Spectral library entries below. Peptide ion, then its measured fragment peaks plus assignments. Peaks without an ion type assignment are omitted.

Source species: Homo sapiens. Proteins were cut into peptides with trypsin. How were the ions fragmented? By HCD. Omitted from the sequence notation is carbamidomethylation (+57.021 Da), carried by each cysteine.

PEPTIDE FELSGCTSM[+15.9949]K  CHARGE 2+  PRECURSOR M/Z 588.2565
'102.055' '0.137' imm E, '120.081' '1.000' imm F, '129.102' '0.210' y1-H2O, '130.086' '0.060' y1-NH3, '133.043' '0.080' imm C(cam),
'147.113' '0.108' y1, '173.128' '0.037' LS-CO internal, '201.123' '0.060' LS internal, '230.150' '0.024' y2-CH4SO, '249.123' '0.724' a2,
'277.118' '0.597' b2, '294.147' '0.058' y2, '317.182' '0.044' y3-CH4SO, '381.180' '0.072' y3, '418.229' '0.035' y4-CH4SO,
'482.227' '0.061' y4, '578.261' '0.023' y5-CH4SO, '635.280' '0.104' y6-CH4SO, '642.256' '0.024' y5, '699.279' '0.121' y6,
'722.308' '0.218' y7-CH4SO, '786.310' '0.231' y7, '835.397' '0.264' y8-CH4SO, '899.395' '0.172' y8, '964.439' '0.035' y9-CH4SO,
'1028.432' '0.024' y9
Certainty: 99%